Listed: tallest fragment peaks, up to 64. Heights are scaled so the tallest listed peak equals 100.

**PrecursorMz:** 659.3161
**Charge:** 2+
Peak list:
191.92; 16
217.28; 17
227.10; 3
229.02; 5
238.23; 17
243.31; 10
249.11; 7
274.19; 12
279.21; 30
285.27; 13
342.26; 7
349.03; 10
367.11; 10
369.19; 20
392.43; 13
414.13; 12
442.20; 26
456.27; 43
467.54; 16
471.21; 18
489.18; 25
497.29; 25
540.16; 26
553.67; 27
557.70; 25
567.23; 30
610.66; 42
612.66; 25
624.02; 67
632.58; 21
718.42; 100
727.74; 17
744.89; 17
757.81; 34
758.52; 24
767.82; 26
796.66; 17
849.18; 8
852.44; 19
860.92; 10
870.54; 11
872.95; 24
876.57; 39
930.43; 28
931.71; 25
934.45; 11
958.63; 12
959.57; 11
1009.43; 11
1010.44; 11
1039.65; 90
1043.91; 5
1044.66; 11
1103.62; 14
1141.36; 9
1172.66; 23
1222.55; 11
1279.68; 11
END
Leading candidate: LEDLEYLYPY (high, 99%)
PTMs: none
Monoisotopic mass: 1316.6176 Da
Share of listed intensity explained: 25%
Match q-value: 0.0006
Protein: Fibronectin type III domain-containing protein 8 (Fndc8, Q9D2H8)
Organism: Mus musculus
Observed mass: 1316.618 Da
Order not shown by the fragments: L1-E2, D3-L4, Y6-L7, P9-Y10
Ions assigned: 243.31 = b2, 279.21 = y2, 442.20 = y3, 471.21 = b4, 718.42 = y5, 876.57 = b7, 1039.65 = b8

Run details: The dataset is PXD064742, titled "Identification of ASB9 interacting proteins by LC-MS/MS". The sample was prepared from Mus musculus. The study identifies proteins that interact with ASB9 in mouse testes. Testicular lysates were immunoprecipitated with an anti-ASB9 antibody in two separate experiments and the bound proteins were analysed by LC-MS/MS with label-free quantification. Testis lysate immunoprecipitated with anti-ASB9 antibody on Dynabeads A; SDS elution, SDS-PAGE, in-gel reduction, alkylation and tryptic digestion; C18 StageTip cleanup; LTQ Orbitrap Velos with CID ion-trap MS/MS; MaxQuant peak lists. Sample details: material: testis lysate; treatment: immunoprecipitation with anti-ASB9 antibody; extract: ASB9 immunoprecipitate, in-gel digest. Peptides were generated by digestion with trypsin. Data acquired on LTQ Orbitrap Velos. MS2 resolution: low (0.5 m/z tolerance).